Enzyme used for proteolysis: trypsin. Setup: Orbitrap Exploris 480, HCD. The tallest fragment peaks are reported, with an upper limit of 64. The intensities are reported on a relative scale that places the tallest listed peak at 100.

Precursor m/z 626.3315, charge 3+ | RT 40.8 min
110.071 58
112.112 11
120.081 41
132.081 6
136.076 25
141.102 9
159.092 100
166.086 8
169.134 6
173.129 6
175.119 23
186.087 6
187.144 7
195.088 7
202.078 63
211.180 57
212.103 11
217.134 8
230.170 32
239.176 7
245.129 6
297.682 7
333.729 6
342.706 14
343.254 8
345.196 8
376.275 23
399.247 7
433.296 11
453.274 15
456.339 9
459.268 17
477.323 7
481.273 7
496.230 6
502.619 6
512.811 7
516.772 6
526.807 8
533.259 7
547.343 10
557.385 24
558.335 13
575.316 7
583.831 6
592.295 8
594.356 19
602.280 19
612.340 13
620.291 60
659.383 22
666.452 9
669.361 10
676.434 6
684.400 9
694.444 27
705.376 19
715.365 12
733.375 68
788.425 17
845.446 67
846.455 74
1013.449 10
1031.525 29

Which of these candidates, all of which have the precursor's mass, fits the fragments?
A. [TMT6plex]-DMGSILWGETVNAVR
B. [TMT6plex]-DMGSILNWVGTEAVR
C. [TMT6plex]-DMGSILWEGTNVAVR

A. The counts of b and y ions that match are 12 for A, 8 for B and 10 for C.

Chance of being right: 99%
Peaks accounted for: immonium W at 159.092 | y(1) at 175.119 | internal-NA at 186.087 | cleaved tag at 230.170 | b(1) at 345.196 | y(4) at 459.268 | b(3) at 533.259 | y(5) at 558.335 | a(4) at 592.295 | b(4)-H2O at 602.280 | b(4) at 620.291 | y(6) at 659.383 | a(5) at 705.376 | b(5)-H2O at 715.365 | b(5) at 733.375 | y(7) at 788.425 | y(8) at 845.446 | b(6) at 846.455 | y(9) at 1031.525